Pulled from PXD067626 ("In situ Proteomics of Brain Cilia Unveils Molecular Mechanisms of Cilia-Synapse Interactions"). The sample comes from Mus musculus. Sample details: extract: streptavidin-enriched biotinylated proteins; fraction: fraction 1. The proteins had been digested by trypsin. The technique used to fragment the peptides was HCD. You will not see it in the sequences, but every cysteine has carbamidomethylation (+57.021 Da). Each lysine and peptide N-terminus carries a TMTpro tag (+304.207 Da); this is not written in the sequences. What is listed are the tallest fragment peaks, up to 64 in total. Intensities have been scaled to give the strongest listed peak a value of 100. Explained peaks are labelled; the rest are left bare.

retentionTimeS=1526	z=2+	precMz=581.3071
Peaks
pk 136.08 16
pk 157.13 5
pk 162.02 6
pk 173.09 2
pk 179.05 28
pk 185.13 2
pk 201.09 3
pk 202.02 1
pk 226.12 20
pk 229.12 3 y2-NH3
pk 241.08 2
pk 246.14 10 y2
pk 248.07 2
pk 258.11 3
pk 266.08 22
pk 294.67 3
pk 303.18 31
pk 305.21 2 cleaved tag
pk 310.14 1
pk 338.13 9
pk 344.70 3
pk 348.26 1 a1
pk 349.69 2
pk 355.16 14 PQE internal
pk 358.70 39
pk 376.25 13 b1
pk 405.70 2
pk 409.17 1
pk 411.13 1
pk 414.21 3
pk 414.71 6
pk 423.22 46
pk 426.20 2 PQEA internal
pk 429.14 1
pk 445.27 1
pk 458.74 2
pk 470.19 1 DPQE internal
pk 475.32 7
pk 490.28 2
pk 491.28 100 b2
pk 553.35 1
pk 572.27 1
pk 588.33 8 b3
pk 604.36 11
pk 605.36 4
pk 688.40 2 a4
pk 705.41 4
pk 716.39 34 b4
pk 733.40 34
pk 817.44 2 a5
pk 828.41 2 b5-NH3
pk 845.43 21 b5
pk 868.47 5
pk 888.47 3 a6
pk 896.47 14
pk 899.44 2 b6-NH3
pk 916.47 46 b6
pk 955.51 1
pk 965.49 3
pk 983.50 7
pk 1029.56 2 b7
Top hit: ADPQEAIN
Probability correct: 99%
Competing matches: none in contention
Modifications: only the fixed ones
Chemical formula: C43[13C]7H81N11[15N]2O18
Monoisotopic mass: 1160.5998 Da
Error: -0.1 ppm
Intensity explained: 43%
Backbone bonds with an ion: 7 of 7
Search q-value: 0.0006
Precursor neutral mass: 1160.600 Da
Termini: one end was not made by the enzyme
Stretches of unproven order: none